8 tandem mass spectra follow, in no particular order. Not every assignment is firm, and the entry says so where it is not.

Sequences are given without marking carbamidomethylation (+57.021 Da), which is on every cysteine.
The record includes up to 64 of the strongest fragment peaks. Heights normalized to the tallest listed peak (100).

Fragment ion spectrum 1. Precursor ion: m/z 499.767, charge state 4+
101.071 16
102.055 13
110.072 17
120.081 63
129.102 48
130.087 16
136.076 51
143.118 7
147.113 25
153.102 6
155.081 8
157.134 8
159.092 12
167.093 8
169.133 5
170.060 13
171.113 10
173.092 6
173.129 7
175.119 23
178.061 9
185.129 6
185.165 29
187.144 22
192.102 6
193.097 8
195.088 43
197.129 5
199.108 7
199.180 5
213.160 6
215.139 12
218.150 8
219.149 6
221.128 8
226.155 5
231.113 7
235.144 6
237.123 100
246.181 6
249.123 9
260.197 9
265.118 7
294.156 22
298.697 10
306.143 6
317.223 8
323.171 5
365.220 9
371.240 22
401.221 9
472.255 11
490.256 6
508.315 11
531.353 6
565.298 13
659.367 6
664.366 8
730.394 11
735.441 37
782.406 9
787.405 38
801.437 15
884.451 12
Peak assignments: {"y1": 147.113, "y7": 659.367, "y8": 730.394, "y9": 801.437, "y9++": 401.221, "y11++": 472.255, "y13++": 565.298, "y1-H2O": 129.102, "y1-NH3": 130.087, "y2-H2O": 226.155, "immonium E": 102.055}
Possible peptides:
1) AKAAGAGPGAGGEGAAAAAATATPK picked at isotope +1, 50%
Measured neutral mass: 1995.039 Da (M+1 peak)

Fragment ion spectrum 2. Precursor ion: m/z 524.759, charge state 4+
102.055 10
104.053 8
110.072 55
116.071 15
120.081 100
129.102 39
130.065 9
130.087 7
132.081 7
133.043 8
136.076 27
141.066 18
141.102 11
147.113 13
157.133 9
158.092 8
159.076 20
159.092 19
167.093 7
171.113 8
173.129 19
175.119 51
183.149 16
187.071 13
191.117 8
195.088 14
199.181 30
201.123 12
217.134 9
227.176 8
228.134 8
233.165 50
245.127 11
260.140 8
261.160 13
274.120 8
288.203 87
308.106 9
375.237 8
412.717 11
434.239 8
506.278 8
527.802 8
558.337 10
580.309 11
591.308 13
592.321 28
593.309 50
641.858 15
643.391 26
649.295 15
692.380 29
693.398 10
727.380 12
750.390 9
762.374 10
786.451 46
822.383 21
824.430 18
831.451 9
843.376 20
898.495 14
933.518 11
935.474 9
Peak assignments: {"y1": 175.119, "y2": 288.203, "y5": 649.295, "y7": 843.376, "b2": 261.160, "y1-NH3": 158.092, "a2": 233.165, "internal GGL": 228.134, "immonium M": 104.053, "immonium H": 110.072, "immonium F": 120.081, "immonium C(cam)": 133.043}
Possible peptides:
1) IFCVHGGLSPALGHMDDIR picked at isotope +1, 70%
Measured neutral mass: 2095.007 Da (M+1 peak)

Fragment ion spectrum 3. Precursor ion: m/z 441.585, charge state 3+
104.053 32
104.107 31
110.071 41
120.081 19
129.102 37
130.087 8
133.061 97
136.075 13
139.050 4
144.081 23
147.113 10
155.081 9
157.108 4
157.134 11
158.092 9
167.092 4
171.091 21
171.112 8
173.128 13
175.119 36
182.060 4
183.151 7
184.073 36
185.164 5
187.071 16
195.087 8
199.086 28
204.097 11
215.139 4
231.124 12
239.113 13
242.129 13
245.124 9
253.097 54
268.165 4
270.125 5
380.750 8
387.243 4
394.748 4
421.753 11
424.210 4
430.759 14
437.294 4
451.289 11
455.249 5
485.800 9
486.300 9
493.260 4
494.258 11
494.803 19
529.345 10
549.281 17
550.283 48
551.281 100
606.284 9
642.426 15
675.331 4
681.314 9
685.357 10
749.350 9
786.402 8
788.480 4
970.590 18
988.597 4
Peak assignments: {"y1": 133.061, "y2": 204.097, "b7": 788.480, "b7++": 394.748, "b8++": 451.289, "b9": 988.597, "b9++": 494.803, "y2-NH3": 187.071, "b9-H2O": 970.590, "b9-H2O++": 485.800, "b9-NH3++": 486.300, "internal PGL": 268.165, "immonium M": 104.053, "immonium H": 110.071}
Possible peptides:
1) KHVRPGLLSMAN, 75%
Measured neutral mass: 1321.733 Da

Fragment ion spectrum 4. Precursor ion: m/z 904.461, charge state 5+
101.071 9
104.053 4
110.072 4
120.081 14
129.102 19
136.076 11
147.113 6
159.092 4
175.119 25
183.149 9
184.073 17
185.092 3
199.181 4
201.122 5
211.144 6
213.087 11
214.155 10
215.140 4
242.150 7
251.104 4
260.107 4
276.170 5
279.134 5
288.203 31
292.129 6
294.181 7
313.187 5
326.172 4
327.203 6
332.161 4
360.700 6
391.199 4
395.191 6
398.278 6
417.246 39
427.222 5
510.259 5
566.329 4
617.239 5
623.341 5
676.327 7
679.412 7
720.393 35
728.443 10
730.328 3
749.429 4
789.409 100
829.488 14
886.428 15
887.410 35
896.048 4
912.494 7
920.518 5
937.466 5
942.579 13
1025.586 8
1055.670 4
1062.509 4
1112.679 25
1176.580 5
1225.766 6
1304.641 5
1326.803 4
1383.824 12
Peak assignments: {"y1": 147.113, "y2": 294.181, "y4": 510.259, "y5": 623.341, "y6": 720.393, "y6++": 360.700, "y7++": 417.246, "y8": 920.518, "b2": 276.170, "y1-H2O": 129.102, "internal PDL": 326.172, "internal TPDL": 427.222, "immonium Q": 101.071, "immonium H": 110.072, "immonium F": 120.081, "immonium Y": 136.076}
Possible peptides:
1) FKADEGAQYDELIEIDLSKLEPHIN(deam)GPFTPDLSIPLSEFK picked at isotope +1, 40%
2) FKADEGAQYDELIEIDLSKLEPHINGPFTPDLSIPLSEFK picked at isotope +2, 20%
Measured neutral mass: 4517.269 Da (M+1 peak)

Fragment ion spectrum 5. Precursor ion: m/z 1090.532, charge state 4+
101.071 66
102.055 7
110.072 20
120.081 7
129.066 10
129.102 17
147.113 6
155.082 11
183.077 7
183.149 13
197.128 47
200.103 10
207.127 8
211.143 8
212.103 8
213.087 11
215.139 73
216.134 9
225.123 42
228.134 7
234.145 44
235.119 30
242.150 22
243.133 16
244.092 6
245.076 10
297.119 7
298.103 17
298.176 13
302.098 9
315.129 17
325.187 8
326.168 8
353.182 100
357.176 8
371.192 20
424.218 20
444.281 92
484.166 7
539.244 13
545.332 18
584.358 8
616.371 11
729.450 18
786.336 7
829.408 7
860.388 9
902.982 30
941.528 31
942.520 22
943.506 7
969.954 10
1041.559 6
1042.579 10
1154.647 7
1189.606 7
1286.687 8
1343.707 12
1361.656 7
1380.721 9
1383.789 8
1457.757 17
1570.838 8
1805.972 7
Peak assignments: {"y1": 147.113, "y2": 234.145, "y4": 444.281, "y5": 545.332, "y6": 616.371, "y7": 729.450, "y9": 941.528, "y10": 1042.579, "y12": 1286.687, "y13": 1343.707, "y14": 1457.757, "y15": 1570.838, "y17++": 902.982, "b2": 243.133, "b3": 371.192, "y1-H2O": 129.102, "y2-H2O": 216.134, "b2-H2O": 225.123, "b3-H2O": 353.182, "b4-H2O": 424.218, "b5-H2O": 539.244, "a1": 102.055, "a2": 215.139, "internal GA": 129.066, "internal GP": 155.082, "internal PI-CO": 183.149, "internal QA": 200.103, "internal PI": 211.143, "internal PD": 213.087, "internal IN": 228.134, "internal PH": 235.119, "internal LQ": 242.150, "internal DQ": 244.092, "internal DE": 245.076, "internal PIS": 298.176, "internal DEG": 302.098, "internal QAD": 315.129, "internal PDL": 326.168, "internal EIN": 357.176, "immonium Q": 101.071, "immonium H": 110.072, "immonium F": 120.081}
Possible peptides:
1) ELQADEGAEYDQHIEINLNELEPHINGPFTPDLATPISK picked at isotope +1, 45%
2) ELQADEGAEYDQHIEIN(deam)LNELEPHINGPFTPDLATPISK, 15%
3) ELQADEGAEYDQHIEINLN(deam)ELEPHINGPFTPDLATPISK, 15%
4) ELQADEGAEYDQ(deam)HIEINLNELEPHINGPFTPDLATPISK, 5%
Measured neutral mass: 4358.099 Da (M+1 peak)

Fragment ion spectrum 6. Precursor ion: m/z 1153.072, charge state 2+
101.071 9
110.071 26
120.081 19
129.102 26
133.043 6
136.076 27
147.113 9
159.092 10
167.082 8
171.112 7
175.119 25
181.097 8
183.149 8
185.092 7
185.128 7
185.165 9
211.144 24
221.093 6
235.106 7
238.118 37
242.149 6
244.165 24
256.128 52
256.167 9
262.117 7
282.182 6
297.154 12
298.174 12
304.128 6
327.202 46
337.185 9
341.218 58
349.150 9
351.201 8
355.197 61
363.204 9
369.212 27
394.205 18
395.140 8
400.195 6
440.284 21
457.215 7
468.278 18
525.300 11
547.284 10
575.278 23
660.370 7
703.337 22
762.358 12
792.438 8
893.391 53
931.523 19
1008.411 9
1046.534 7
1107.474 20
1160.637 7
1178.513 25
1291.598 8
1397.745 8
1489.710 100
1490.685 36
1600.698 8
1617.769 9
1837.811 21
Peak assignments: {"y1": 175.119, "y6": 762.358, "y7": 893.391, "y8": 1008.411, "y9": 1107.474, "y10": 1178.513, "y11": 1291.598, "y13": 1489.710, "y14": 1617.769, "y16": 1837.811, "b2": 211.144, "b3": 298.174, "b4": 369.212, "b5": 468.278, "b6": 525.300, "b4-H2O": 351.201, "a2": 183.149, "a4": 341.218, "a5": 440.284, "internal PSA-H2O": 238.118, "internal PSA": 256.128, "internal GYQ": 349.150, "internal PSAV": 355.197, "internal PSAVGY": 575.278, "immonium Q": 101.071, "immonium Y": 136.076}
Possible peptides:
1) IPSAVGYQPTLAVDMGQMQE(me)R, 80%
Measured neutral mass: 2304.129 Da

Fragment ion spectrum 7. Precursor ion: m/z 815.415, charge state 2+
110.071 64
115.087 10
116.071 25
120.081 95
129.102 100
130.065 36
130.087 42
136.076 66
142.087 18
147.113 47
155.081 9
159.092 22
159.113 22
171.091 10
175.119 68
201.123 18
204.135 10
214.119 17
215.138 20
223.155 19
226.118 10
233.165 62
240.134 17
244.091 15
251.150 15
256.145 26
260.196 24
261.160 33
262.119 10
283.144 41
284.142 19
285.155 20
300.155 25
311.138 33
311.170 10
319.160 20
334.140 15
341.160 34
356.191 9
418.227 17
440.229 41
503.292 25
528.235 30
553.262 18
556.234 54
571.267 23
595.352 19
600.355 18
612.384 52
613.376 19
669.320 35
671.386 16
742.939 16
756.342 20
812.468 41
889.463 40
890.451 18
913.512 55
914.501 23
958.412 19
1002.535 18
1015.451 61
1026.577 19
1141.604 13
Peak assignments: {"y1": 147.113, "b3": 214.119, "b4": 285.155, "b5": 356.191, "y1-H2O": 129.102, "y1-NH3": 130.087, "a2": 115.087, "immonium W": 159.092}
Possible peptides:
1) AAAAAAAAAAGVWGATAEK picked at isotope +1, 30%
Measured neutral mass: 1628.815 Da (M+1 peak)

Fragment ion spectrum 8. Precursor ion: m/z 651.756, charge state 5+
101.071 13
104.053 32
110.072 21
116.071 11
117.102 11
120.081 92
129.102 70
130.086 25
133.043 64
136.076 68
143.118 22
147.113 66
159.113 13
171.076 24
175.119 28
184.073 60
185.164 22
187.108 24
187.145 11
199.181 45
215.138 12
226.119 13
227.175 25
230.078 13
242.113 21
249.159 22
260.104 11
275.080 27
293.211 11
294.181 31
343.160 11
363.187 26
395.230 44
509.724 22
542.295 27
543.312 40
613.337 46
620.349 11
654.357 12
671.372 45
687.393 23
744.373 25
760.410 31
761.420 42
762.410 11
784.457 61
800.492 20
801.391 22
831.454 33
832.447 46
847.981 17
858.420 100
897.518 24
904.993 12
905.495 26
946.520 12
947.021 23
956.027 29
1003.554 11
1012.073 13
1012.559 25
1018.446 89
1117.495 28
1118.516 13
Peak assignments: {"y1": 147.113, "y2": 294.181, "y3": 395.230, "y4": 542.295, "y5": 613.337, "y6": 744.373, "y7": 801.391, "y8": 858.420, "y9": 1018.446, "y9++": 509.724, "y10": 1117.495, "b2": 187.108, "b5": 543.312, "b6": 671.372, "b7": 784.457, "b9": 1012.559, "b11++": 620.349, "b15++": 847.981, "b16++": 904.993, "b18++": 1012.073, "y1-H2O": 129.102, "y1-NH3": 130.086, "b6-NH3": 654.357, "b17-H2O++": 946.520, "b17-NH3++": 947.021, "b18-NH3++": 1003.554, "a2": 159.113, "internal TL-CO": 187.145, "internal LI-CO": 199.181, "internal TL": 215.138, "internal LI": 227.175, "internal DN": 230.078, "internal VC": 260.104, "internal CGG": 275.080, "internal IDN": 343.160, "immonium Q": 101.071, "immonium M": 104.053, "immonium F": 120.081, "immonium C(cam)": 133.043, "b16++ iso1": 905.495}
Possible peptides:
1) VSDKIQLIDNLLDKVNTLIVCGGMAFTFK picked at isotope +2, 90%
2) VSDKIQLIDNLLDKVN(deam)TLIVCGGMAFTFK picked at isotope +1, 10%
Elemental formula: C146H242N36O43S2; Bond coverage: 19 of 28; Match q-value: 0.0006; Measured neutral mass: 3253.744 Da (M+2 peak)

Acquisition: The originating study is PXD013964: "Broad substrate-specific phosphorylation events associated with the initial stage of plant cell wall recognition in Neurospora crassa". Derived from Neurospora crassa. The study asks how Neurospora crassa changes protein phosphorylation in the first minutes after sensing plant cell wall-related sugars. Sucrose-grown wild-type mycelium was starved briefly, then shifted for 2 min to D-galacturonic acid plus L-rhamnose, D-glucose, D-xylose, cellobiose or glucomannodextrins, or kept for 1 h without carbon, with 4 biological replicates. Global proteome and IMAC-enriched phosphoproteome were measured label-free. Conditions of this sample: strain: FGSC 2489; genotype: wild type; medium: Vogel's salts, pre-grown on 2% sucrose; treatment: glucomannodextrins; dose: 2 mM; time: 2 minute. Protease for the digest: trypsin. The instrument in this experiment was Q Exactive.